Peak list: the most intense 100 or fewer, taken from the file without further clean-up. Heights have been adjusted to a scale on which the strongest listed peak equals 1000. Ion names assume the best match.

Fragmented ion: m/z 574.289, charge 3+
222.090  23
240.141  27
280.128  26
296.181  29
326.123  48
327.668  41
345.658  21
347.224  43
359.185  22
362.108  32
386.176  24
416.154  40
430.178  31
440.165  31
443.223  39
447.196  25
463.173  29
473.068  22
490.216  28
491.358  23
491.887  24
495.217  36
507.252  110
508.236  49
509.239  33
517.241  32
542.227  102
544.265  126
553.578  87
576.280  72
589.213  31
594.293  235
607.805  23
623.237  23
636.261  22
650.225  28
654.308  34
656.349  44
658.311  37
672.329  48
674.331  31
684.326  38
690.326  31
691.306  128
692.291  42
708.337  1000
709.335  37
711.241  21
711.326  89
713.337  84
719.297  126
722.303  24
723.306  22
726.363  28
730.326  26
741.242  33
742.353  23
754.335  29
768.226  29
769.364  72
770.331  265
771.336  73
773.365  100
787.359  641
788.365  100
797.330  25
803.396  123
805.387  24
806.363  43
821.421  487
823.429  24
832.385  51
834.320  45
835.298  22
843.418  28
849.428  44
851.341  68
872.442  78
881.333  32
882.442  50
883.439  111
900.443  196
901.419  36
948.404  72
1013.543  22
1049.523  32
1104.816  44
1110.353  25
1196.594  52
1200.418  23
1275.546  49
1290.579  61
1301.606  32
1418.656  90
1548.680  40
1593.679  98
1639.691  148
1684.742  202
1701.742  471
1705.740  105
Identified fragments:
y3 +TVK	347.224
y4 +C[Carbamidomethyl]	507.252
y5 +S	594.293
y6 +N	708.337
y7 +L	821.421
y9 +DL	1049.523
b3 +[Carbamidomethyl]-QKE	443.223
b4 +T	544.265
b5 +Q	672.329
b6 +D	787.359
b7 +L	900.443
b8 +L	1013.543
b10(2+) +NS	607.805
y5-H2O	576.280
y6-H2O	690.326
y6-NH3	691.306
y7-H2O	803.396
b5-H2O	654.308
b5-H2O(2+)	327.668
b6-NH3	770.331
b7-H2O	882.442
b10-H2O	1196.594
a7	872.442
y6 isotope	709.335
b6-NH3 isotope	771.336
b6 isotope	788.365
Best match: [Carbamidomethyl]-QKETQDLLNSC[Carbamidomethyl]TVK, 0.50; alternatively QK[Carbamidomethyl]ETQDLLNSC[Carbamidomethyl]TVK, 0.25; alternatively other, 0.25
The site of the modification is ambiguous.
Observed mass: 1719.845 Da

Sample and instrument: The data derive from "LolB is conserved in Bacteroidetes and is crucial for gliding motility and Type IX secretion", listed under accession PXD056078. Origin (species): Flavobacterium johnsoniae. The digest was prepared with trypsin. Instrument: timsTOF Pro.